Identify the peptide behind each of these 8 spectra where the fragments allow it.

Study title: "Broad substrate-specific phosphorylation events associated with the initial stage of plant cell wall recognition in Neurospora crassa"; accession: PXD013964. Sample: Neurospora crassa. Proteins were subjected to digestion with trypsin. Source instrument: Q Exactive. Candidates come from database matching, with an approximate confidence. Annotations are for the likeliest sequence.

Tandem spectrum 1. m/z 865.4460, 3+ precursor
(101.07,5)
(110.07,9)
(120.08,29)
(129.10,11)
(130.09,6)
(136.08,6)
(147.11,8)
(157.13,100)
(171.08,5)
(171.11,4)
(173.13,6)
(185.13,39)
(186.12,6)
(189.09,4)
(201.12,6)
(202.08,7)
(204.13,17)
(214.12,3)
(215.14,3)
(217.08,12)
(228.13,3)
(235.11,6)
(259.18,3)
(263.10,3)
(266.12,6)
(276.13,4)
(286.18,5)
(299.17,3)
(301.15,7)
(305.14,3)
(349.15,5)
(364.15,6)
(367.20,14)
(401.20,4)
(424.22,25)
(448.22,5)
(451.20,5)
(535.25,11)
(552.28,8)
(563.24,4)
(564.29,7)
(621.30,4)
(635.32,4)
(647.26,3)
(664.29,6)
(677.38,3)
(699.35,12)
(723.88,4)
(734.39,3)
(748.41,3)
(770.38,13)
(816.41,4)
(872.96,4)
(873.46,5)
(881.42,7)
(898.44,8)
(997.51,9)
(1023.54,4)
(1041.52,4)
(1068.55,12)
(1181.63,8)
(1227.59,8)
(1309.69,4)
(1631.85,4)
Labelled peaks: 147.11 y1 +K | 204.13 y2 +G | 367.20 y3 +Y | 424.22 y4 +G | 552.28 y5 +Q | 699.35 y6 +F | 770.38 y7 +A | 898.44 y8 +Q | 997.51 y9 +V | 1068.55 y10 +A | 1181.63 y11 +L | 1309.69 y12 +Q | 723.88 y13^2 +H | 816.41 y15^2 +GQ | 872.96 y16^2 +I | 185.13 b2 +AI | 286.18 b3 +T | 401.20 b4 +D | 129.10 y1-H2O | 130.09 y1-NH3 | 186.12 y2-H2O | 535.25 y5-NH3 | 881.42 y8-NH3 | 157.13 a2 | 171.11 int(IG) | 189.09 int(TD-CO) | 202.08 int(SN) | 214.12 int(NV) | 215.14 int(IT) | 217.08 int(TD) | 228.13 int(VQ) | 235.11 int(FS) | 263.10 int(DF) | 266.12 int(QH) | 276.13 int(FQ) | 299.17 int(IGQ) | 301.15 int(SNV) | 349.15 int(FSN) | 364.15 int(TDF) | 448.22 int(FSNV) | 451.20 int(GQHQ) | 101.07 Imm-Q | 110.07 Imm-H | 120.08 Imm-F | 136.08 Imm-Y | 873.46 y16^2 13C
Candidate: AITDFSNVIGQHQLAVQAFQGYGK as its M+2 isotope (0.75); else AITDFSN[Deamidated]VIGQHQLAVQAFQGYGK as its M+1 isotope (0.20)
The extra dalton could be deamidation or an isotope peak.

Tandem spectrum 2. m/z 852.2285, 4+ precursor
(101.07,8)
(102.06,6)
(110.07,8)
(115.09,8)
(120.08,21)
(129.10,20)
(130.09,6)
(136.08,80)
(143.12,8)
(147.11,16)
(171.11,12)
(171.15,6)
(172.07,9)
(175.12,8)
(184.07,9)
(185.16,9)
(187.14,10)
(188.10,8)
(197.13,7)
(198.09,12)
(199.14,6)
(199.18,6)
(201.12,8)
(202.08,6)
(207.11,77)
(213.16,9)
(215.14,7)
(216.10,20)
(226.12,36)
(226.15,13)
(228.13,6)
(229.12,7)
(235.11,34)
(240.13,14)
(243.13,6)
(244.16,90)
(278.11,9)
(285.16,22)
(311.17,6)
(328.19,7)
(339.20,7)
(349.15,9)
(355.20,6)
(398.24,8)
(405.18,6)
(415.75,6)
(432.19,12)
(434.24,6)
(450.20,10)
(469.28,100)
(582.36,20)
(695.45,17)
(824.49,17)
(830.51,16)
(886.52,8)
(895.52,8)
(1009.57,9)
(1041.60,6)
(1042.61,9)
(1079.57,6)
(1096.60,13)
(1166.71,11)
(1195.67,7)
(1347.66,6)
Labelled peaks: 147.11 y1 +K | 244.16 y2 +P | 469.28 y4 +PQ | 582.36 y5 +I | 695.45 y6 +L | 824.49 y7 +E | 895.52 y8 +A | 1009.57 y9 +N | 1096.60 y10 +S | 1195.67 y11 +V | 235.11 b2 +AY | 349.15 b3 +N | 450.20 b4 +T | 129.10 y1-H2O | 130.09 y1-NH3 | 226.15 y2-H2O | 355.20 y3-NH3 | 1079.57 y10-NH3 | 1042.61 y19-H2O^2 | 432.19 b4-H2O | 207.11 a2 | 143.12 int(GL-CO) | 171.11 int(GL) | 171.15 int(VV-CO) | 184.07 int(SN-H2O) | 187.14 int(TL-CO) | 188.10 int(NT-CO) | 197.13 int(PV) | 198.09 int(NT-H2O) | 199.14 int(VV) | 201.12 int(LN[Deamidated]-CO) | 202.08 int(SN) | 215.14 int(TL) | 216.10 int(NT) | 226.12 int(PQ) | 229.12 int(LN[Deamidated]) | 243.13 int(EL) | 278.11 int(YN) | 328.19 int(VEV) | 339.20 int(IPQ) | 101.07 Imm-Q | 102.06 Imm-E | 136.08 Imm-Y
Candidate: AYNTLN[Deamidated]GLLIDNRPVKVEVVVSNAELIPQPK as its M+1 isotope (0.55); else AYNTLNGLLIDNRPVKVEVVVSNAELIPQPK as its M+2 isotope (0.30); else AYNTLNGLLIDN[Deamidated]RPVKVEVVVSNAELIPQPK as its M+1 isotope (0.05)
The extra dalton could be deamidation or an isotope peak.

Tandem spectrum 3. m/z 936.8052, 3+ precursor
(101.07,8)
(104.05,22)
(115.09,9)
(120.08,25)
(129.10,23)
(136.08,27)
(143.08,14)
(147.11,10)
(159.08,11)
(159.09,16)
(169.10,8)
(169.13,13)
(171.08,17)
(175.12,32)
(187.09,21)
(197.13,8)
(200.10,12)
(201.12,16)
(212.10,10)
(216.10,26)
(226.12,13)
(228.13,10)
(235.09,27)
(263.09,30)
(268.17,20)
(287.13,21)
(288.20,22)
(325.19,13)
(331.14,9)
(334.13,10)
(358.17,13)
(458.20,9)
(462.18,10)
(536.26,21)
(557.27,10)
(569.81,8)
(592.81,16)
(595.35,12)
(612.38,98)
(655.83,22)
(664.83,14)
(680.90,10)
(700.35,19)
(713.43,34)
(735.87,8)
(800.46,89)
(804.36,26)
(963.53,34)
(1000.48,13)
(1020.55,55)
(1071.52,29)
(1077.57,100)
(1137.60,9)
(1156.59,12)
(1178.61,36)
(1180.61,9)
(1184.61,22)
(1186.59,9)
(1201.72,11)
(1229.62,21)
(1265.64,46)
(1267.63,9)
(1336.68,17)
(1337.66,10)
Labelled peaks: 175.12 y1 +R | 288.20 y2 +L | 612.38 y6 | 713.43 y7 +T | 800.46 y8 +S | 963.53 y9 +Y | 1020.55 y10 +G | 1077.57 y11 +G | 1178.61 y12 +T | 1265.64 y13 +S | 1336.68 y14 +A | 263.09 b2 +MM | 334.13 b3 +A | 462.18 b4 +Q | 804.36 b6 +WR | 1000.48 b8 +PV | 1071.52 b9 +A | 536.26 b9^2 | 1184.61 b10 +I | 592.81 b10^2 | 664.83 b12^2 +SG | 700.35 b13^2 +A | 735.87 b14^2 +A | 595.35 y6-NH3 | 655.83 b12-H2O^2 | 235.09 a2 | 115.09 int(AA-CO) | 143.08 int(AA) | 159.08 int(AS) | 169.10 int(PA) | 169.13 int(PV-CO) | 197.13 int(PV) | 200.10 int(AQ) | 201.12 int(IS) | 216.10 int(SGA) | 226.12 int(PAG) | 228.13 int(AGV) | 268.17 int(PVA) | 287.13 int(SGAA) | 325.19 int(PAGV) | 331.14 int(MAQ) | 101.07 Imm-Q | 104.05 Imm-M | 136.08 Imm-Y | 159.09 Imm-W
Candidate: MMAQWRPVAISGAAASTGGYSTPAGVLR as its M+2 isotope (0.99)
PTMs: none

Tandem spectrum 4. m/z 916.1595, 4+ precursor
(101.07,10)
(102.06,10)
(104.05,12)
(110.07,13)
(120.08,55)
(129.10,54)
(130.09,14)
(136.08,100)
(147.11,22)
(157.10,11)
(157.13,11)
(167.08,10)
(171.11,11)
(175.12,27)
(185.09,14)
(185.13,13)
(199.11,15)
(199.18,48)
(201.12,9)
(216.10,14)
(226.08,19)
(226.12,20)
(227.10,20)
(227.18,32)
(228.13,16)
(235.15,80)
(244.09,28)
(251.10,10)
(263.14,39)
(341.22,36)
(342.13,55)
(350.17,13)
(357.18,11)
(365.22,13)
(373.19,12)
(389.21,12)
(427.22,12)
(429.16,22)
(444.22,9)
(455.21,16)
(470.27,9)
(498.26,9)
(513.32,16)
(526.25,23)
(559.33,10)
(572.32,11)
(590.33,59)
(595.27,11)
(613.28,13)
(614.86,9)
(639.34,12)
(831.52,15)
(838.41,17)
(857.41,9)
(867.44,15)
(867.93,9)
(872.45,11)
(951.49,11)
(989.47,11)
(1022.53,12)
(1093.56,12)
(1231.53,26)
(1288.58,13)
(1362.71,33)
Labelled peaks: -
Candidate: none found

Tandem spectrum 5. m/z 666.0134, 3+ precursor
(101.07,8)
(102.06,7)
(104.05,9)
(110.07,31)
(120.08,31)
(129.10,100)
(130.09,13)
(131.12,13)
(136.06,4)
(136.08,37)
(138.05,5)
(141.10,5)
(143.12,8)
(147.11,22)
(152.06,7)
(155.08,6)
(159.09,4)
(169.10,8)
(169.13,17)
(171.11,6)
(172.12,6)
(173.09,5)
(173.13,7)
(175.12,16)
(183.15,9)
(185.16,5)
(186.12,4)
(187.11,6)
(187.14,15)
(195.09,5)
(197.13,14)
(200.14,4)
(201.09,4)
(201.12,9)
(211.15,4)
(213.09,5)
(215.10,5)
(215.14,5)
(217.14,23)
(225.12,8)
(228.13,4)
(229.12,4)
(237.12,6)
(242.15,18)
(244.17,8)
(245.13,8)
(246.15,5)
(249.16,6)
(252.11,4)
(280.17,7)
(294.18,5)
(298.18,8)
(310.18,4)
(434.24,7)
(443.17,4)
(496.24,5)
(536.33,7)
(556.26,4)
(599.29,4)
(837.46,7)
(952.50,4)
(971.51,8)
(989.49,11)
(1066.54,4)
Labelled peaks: 147.11 y1 +K | 536.33 y5 | 837.46 y8 +GMI | 952.50 y9 +N[Deamidated] | 1066.54 y10 +N | 242.15 b2 +IQ | 129.10 y1-H2O | 130.09 y1-NH3 | 225.12 b2-NH3 | 228.13 int(IGG) | 280.17 int(PVT-H2O) | 298.18 int(PVT) | 101.07 Imm-Q | 104.05 Imm-M | 120.08 Imm-F | 136.08 Imm-Y
Candidate: IQLDPVTYNN[Deamidated]GMIGGFKK (0.90)
PTMs: deamidation on N10

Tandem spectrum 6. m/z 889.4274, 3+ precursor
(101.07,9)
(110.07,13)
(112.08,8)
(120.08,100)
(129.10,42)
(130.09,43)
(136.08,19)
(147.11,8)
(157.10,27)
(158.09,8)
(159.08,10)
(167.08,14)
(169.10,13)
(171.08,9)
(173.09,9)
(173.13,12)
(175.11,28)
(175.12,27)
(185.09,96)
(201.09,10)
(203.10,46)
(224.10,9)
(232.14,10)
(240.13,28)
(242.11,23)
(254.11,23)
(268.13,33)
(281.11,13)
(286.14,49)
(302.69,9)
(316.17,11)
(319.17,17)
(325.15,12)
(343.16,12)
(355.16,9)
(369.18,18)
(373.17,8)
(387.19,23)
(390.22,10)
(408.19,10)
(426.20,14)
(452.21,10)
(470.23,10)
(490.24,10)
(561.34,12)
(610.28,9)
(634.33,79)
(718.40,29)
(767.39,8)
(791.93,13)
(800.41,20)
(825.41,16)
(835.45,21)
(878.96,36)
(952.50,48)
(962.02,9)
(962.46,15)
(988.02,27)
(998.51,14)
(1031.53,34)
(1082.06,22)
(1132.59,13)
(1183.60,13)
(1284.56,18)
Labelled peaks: 175.12 y1 +R | 232.14 y2 +G | 319.17 y3 +S | 390.22 y4 +A | 634.33 y6 +PF | 767.39 y14^2 | 203.10 b2 +TT | 158.09 y1-NH3 | 800.41 y8-H3PO4 | 998.51 y10-H3PO4 | 718.40 y14-H3PO4^2 | 791.93 y15-H3PO4^2 | 835.45 y16-H3PO4^2 | 878.96 y17-H3PO4^2 | 952.50 y18-H3PO4^2 | 988.02 y19-H3PO4^2 | 1031.53 y20-H3PO4^2 | 1082.06 y21-H3PO4^2 | 1132.59 y22-H3PO4^2 | 185.09 b2-H2O | 286.14 b3-H2O | 387.19 b4-H2O | 825.41 b16-NH3^2 | 175.11 a2 | 159.08 int(SA) | 169.10 int(PA) | 316.17 int(FPA) | 120.08 Imm-F
Candidate: TTTTTSAFSSFPAIRPTPS[Phospho]PFASGR as its M+1 isotope (0.95); else TTTTTSAFSSFPAIRPT[Phospho]PSPFASGR as its M+1 isotope (0.05)
The fragments leave the site open.
PTMs: phosphorylation on S19

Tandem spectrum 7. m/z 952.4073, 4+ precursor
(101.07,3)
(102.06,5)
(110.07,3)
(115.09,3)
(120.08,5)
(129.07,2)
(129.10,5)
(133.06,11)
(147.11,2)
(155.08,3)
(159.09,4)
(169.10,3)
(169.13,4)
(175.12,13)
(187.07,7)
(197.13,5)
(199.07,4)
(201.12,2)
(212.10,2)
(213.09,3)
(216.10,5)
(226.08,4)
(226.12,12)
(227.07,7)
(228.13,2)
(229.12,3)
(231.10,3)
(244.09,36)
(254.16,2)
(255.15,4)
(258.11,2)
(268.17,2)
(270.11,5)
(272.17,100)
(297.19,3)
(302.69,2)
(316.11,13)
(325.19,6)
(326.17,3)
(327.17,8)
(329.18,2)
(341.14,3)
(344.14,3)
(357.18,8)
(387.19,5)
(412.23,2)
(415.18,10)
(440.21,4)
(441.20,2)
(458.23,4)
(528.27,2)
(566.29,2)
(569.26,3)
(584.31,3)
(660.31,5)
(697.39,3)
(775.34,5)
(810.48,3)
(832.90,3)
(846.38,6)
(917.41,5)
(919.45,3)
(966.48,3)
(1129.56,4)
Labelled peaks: 175.12 y1 +R | 272.17 y2 +P | 660.31 y5 +SWD | 775.34 y6 +D | 846.38 y7 +A | 917.41 y8 +A | 244.09 b2 +DQ | 357.18 b3 +L | 458.23 b4 +T | 254.16 y2-H2O | 255.15 y2-NH3 | 226.08 b2-H2O | 227.07 b2-NH3 | 440.21 b4-H2O | 441.20 b4-NH3 | 569.26 b5-H2O | 216.10 a2 | 329.18 a3 | 187.07 int(AD) | 213.09 int(DP) | 228.13 int(NL) | 231.10 int(TE) | 258.11 int(EQ) | 101.07 Imm-Q | 102.06 Imm-E | 110.07 Imm-H | 159.09 Imm-W
Candidate: DQLTETNLEQVADDSHPPETETAAS[Phospho]EAADSWDPR as its M+1 isotope (0.30); else DQLTETNLEQVADDS[Phospho]HPPETETAASEAADSWDPR as its M+1 isotope (0.25); else DQLTETNLEQVADDSHPPETET[Phospho]AASEAADSWDPR as its M+1 isotope (0.15); else DQLTET[Phospho]NLEQVADDSHPPETETAASEAADSWDPR as its M+1 isotope (0.10)
The fragments leave the site open.

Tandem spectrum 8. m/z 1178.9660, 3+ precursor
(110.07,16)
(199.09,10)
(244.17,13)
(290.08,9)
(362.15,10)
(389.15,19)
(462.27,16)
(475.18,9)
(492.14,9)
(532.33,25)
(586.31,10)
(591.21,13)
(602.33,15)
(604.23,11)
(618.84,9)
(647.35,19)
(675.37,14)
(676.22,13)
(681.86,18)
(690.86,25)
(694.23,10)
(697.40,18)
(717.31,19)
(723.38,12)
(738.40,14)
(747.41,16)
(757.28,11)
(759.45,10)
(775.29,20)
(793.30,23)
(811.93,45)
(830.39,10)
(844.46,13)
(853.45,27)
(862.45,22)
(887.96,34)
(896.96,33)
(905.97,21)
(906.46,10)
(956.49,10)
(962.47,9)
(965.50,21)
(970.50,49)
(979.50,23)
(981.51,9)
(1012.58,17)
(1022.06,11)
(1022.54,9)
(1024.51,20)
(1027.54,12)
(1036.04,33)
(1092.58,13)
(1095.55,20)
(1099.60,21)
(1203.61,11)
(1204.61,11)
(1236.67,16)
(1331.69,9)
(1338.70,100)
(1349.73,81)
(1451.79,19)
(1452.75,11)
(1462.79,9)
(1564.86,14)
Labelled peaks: 697.40 y6 | 844.46 y7 +F | 981.51 y8 +H | 1349.73 y12 | 675.37 y12^2 | 602.33 b6 | 1012.58 b10 | 1099.60 b11 +S | 1236.67 b12 +H | 618.84 b12^2 | 647.35 b13^2 +G | 690.86 b14^2 +S | 747.41 b15^2 +L | 811.93 b16^2 +E | 862.45 b17^2 +T | 905.97 b18^2 +S | 979.50 b19^2 +F | 1036.04 b20^2 +L | 1092.58 b21^2 +I | 681.86 b14-H2O^2 | 738.40 b15-H2O^2 | 853.45 b17-H2O^2 | 896.96 b18-H2O^2 | 970.50 b19-H2O^2 | 1027.54 b20-NH3^2 | 110.07 Imm-H
Candidate: SSASLRPLTVSHGSLETSFLIPTGLHFHATQLK as its M+2 isotope (0.99)
PTMs: none